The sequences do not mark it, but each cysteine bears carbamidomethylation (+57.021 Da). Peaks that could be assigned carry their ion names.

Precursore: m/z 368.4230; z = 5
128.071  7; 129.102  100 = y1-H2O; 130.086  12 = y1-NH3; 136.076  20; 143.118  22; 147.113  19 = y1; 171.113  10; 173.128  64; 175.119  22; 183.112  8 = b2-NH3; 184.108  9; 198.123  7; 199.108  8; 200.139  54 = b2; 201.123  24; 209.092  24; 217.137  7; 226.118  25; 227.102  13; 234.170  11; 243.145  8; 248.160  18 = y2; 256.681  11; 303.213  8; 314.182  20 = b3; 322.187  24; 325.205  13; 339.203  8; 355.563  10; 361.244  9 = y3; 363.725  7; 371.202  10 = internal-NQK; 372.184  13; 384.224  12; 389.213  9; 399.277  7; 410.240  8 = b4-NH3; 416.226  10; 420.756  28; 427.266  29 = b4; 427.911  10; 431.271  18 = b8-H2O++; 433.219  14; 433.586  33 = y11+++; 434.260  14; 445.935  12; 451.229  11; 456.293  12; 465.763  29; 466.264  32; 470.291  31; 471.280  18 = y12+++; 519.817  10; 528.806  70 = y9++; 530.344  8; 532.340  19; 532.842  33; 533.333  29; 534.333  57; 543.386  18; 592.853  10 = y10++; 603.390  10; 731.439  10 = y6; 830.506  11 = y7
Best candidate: AKNILNKPEVNQKLTK
Estimated probability: 99%
Elemental formula: C81H144N24O24; Theoretical neutral mass: 1837.0785 Da; Precursor error: +0.0 ppm; Explained intensity: 37%; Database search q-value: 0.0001; Protein match: Kinesin-like protein KIF11 (KIF11, P52732); Precursor neutral mass: 1837.079 Da; Order not shown by the fragments: A1-K2, P8-E9, N11-K13

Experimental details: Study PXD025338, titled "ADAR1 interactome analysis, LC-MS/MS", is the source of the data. The sample originates from Homo sapiens. The sample: strain: HEK-293T; material: cells. Protease used: trypsin. These are HCD spectra acquired on Q Exactive.